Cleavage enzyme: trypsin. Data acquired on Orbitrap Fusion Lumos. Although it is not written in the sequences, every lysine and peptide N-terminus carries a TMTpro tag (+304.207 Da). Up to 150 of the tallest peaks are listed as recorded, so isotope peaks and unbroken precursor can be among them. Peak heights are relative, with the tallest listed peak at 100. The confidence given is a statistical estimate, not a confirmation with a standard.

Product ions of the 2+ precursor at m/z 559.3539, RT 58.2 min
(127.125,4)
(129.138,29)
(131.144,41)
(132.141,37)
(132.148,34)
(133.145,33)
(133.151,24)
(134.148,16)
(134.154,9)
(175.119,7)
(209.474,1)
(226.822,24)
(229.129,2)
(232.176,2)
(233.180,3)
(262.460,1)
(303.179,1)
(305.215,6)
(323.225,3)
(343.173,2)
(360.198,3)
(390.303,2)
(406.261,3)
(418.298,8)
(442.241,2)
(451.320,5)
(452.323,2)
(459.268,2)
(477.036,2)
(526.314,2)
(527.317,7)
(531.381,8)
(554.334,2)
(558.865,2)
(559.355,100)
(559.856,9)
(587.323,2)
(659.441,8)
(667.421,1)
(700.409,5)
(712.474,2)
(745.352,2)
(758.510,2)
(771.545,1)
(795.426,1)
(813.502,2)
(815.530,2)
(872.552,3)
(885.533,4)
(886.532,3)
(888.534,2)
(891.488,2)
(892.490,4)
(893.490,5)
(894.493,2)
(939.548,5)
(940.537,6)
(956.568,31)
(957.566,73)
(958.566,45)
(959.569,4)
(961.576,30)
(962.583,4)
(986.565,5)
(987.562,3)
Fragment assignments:
175.119 → y1 +R
303.179 → y3 +GA
360.198 → y4 +G
459.268 → y5 +V
587.323 → y6 +Q
700.409 → y7 +L
418.298 → b1 +L
531.381 → b2 +L
659.441 → b3 +Q
758.510 → b4 +V
815.530 → b5 +G
872.552 → b6 +G
229.129 → y2-NH3
343.173 → y4-NH3
442.241 → y5-NH3
390.303 → a1
559.355 → parent 2+
305.215 → whole tag
127.125 → tag reporter
129.138 → tag reporter
131.144 → tag reporter
132.141 → tag reporter
132.148 → tag reporter
133.145 → tag reporter
133.151 → tag reporter
134.148 → tag reporter
134.154 → tag reporter
559.856 → parent 2+ M+1
Proposed peptides:
1. LLQVGGAR (prob. 99%)
Mods: only the fixed ones; Theoretical neutral mass: 1116.6940 Da; Error: -0.7 ppm; Matched intensity: 57%; Measured neutral mass: 1116.693 Da